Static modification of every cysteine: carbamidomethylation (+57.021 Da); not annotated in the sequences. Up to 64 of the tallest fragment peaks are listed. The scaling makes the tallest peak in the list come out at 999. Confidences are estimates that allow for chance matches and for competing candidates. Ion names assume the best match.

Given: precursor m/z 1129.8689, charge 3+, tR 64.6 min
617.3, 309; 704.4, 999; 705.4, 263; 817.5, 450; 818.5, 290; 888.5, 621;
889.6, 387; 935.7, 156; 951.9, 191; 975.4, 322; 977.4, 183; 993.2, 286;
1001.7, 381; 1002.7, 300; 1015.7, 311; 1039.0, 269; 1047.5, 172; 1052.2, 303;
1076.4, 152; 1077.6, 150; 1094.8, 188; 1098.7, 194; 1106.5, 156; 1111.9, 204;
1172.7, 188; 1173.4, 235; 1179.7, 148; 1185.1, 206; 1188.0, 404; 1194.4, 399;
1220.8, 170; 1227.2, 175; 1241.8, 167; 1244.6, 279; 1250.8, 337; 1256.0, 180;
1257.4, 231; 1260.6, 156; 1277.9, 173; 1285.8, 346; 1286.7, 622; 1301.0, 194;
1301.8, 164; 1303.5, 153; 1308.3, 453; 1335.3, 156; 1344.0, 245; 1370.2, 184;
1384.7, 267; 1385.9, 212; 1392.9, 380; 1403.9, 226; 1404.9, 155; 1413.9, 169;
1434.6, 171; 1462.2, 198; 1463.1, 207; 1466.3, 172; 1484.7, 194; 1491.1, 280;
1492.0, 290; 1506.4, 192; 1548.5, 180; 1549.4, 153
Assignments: y7 617.3; y8 +S 704.4; y9 +L 817.5; y10 +A 888.5; y11 +I 1001.7; y15 1403.9; y21^2 1052.2; y23^2 +DR 1188.0; y24^2 +L 1244.6; y25^2 +L 1301.0; y27^2 +PE 1413.9; y28^2 +P 1462.2; y28^3 975.4; y30^2 +DG 1548.5; b16^2 935.7; b17^2 +D 993.2; b21^2 1194.4; b22^2 +I 1250.8; b21-H2O^2 1185.1; b22-H2O^2 or y13-H2O 1241.8; b11 or b23^2 1285.8; y8 M+1 705.4; y9 M+1 818.5; y10 M+1 889.6; y11 M+1 1002.7; y15 M+1 1404.9
Proposed peptide: YEDGPPELLDRPEDGWDGSEEIALSSVAGAGR (confidence 90%)
Modified residues: none | Elemental formula: C145H219N39O55 | Intensity explained: 50% | Backbone bonds with an ion: 14 of 31 | Observed mass: 3386.585 Da

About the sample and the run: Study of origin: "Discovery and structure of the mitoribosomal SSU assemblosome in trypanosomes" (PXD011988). The sample comes from Trypanosoma brucei brucei TREU927. Conditions of this sample: strain: TREU927; material: affinity-purified mitoribosomal small subunit assembly intermediate. The digest was prepared with trypsin. For these measurements the instrument was LTQ Orbitrap Elite. Expect fragment mass errors of up to 0.5 m/z.